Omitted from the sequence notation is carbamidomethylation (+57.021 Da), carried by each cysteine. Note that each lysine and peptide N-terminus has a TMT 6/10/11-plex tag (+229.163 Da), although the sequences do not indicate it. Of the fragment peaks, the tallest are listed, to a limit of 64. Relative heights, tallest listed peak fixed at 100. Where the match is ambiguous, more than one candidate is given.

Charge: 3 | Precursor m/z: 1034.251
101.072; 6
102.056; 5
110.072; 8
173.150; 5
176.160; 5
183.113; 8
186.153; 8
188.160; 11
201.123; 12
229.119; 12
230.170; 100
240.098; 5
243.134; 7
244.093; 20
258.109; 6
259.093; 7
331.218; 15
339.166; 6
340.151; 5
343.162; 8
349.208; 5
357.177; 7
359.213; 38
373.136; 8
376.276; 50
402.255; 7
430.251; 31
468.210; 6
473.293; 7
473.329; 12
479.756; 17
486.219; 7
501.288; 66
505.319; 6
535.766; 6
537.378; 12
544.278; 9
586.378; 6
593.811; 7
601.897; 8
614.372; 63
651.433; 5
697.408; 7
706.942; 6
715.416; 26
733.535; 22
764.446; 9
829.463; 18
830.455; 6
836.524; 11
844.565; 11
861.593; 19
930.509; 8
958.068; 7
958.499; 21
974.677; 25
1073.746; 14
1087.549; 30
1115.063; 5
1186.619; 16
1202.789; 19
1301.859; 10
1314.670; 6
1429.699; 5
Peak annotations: 376.276 y1; 733.535 y2; 861.593 y3; 974.677 y4; 1073.746 y5; 537.378 y5++; 1202.789 y6; 601.897 y6++; 1301.859 y7; 651.433 y7++; 836.524 y10++; 958.068 y13++; 359.213 b1; 430.251 b2; 501.288 b3; 614.372 b4; 715.416 b5; 829.463 b6; 958.499 b7; 1087.549 b8; 1186.619 b9; 1314.670 b11; 1429.699 b12; 844.565 y3-NH3; 706.942 y8-NH3++; 697.408 b5-H2O; 331.218 a1; 402.255 a2; 473.293 a3; 586.378 a4; 930.509 a7; 201.123 EV-CO internal; 229.119 EV internal; 240.098 EQ-H2O internal; 243.134 LE internal; 244.093 NE internal; 258.109 EQ internal; 259.093 EE internal; 339.166 EQV-H2O internal; 343.162 VGAD internal; 357.177 EQV internal; 373.136 NEE internal; 486.219 DLEQ internal; 101.072 immonium Q; 102.056 immonium E; 230.170 cleaved tag
Match: EAALTNEEVGADLEQVEVLQKK (prob. 0.99)
Calculated monoisotopic mass: 3099.7272 Da | Explained intensity: 85% | Cleavages seen: 18 of 21 | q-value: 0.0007 | Order taken from the database: G10-A11, L13-Q15

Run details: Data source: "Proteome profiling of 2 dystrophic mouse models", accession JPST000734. Species: Mus musculus. Conditions of this sample: strain: C57BL/6 background; material: tibialis anterior muscle; health: mixed: healthy and Duchenne muscular dystrophy models; multiplexed genotypes: wild type, mdx, mdx52 (3 mice each); fraction: IEF fraction 29. The proteins underwent trypsin digestion. Instrument: Q Exactive, HCD.